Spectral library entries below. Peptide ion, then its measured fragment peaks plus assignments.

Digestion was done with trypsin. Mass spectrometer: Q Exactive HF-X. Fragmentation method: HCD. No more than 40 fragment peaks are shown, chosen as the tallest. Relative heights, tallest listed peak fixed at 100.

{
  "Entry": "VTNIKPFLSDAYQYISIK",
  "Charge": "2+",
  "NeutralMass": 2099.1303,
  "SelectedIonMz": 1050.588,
  "peaks": [[1672.914, 9, "y14"], [1544.819, 100, "y13"], [1478.701, 7], [1477.773, 6], [1278.576, 10], [1198.593, 6], [1187.614, 10, "y10"], [1110.515, 6], [1092.495, 7], [1091.491, 6], [1085.500, 6], [1041.572, 8, "precursor-H2O++"], [1018.017, 9], [985.543, 8, "y8"], [923.488, 6], [836.960, 16, "y14++"], [821.458, 11], [623.391, 7], [460.319, 7, "y4"], [428.256, 45, "b4"], [400.261, 59, "a4"], [383.235, 6], [380.198, 17], [362.186, 6], [347.233, 17, "y3"], [329.186, 7, "TNI internal"], [315.170, 85, "b3"], [297.160, 36, "b3-H2O"], [274.191, 15], [267.112, 16], [260.200, 6, "y2"], [249.102, 8], [242.189, 10, "y2-H2O"], [228.137, 11, "NI internal"], [201.126, 6, "b2"], [200.142, 20, "NI-CO internal"], [147.115, 10, "y1"], [136.078, 19, "immonium Y"], [133.088, 6], [129.104, 33, "y1-H2O"]]
}
Confidence: 99%

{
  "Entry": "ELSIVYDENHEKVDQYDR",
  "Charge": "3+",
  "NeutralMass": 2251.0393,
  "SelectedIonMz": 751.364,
  "peaks": [[1285.678, 9], [1178.558, 11], [1172.593, 12], [1005.477, 59, "y16++"], [969.930, 11], [961.961, 18, "y15++"], [923.469, 9, "y7"], [917.487, 12], [913.387, 27], [905.417, 90, "y14++"], [896.903, 16, "y14-NH3++"], [855.882, 100, "y13++"], [847.373, 14, "y13-NH3++"], [774.350, 23, "y12++"], [761.390, 20], [716.835, 14, "y11++"], [696.302, 11, "y5"], [646.329, 9], [581.274, 18, "y4"], [425.245, 22, "b4-H2O"], [407.237, 12], [397.250, 16], [379.239, 14], [330.170, 15, "b3"], [315.171, 9], [312.160, 28, "b3-H2O"], [297.160, 11], [294.149, 9], [243.137, 22, "b2"], [225.126, 11, "b2-H2O"], [216.101, 30], [215.142, 74, "a2"], [213.163, 19, "IV internal"], [201.126, 16, "LS internal"], [197.131, 16], [185.167, 14, "IV-CO internal"], [175.121, 23, "y1"], [173.131, 24, "LS-CO internal"], [136.077, 9, "immonium Y"], [101.073, 21, "immonium Q"]]
}
Confidence: 99%

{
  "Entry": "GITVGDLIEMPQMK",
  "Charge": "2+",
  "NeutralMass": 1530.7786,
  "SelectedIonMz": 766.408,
  "peaks": [[1220.649, 30], [1219.655, 20], [1161.580, 64, "y10"], [1024.526, 66], [1023.526, 63], [998.432, 36], [997.433, 35], [996.430, 24], [964.526, 23], [895.482, 32], [894.480, 30], [876.443, 31, "y7"], [779.451, 23], [763.356, 42, "y6"], [680.383, 73], [634.312, 37, "y5"], [533.311, 49], [503.271, 100, "y4"], [466.272, 26], [441.203, 30], [400.224, 49], [367.202, 84], [353.223, 25, "b4-H2O"], [301.155, 67], [300.931, 26], [272.163, 41, "b3"], [254.154, 48, "b3-H2O"], [249.127, 24], [221.132, 40], [202.085, 23], [201.126, 33], [197.131, 28], [173.131, 37], [171.115, 33, "b2"], [169.136, 95], [147.115, 24, "y1"], [143.120, 33, "a2"], [136.078, 19], [129.104, 53, "y1-H2O"], [120.083, 58]]
}
Confidence: 99%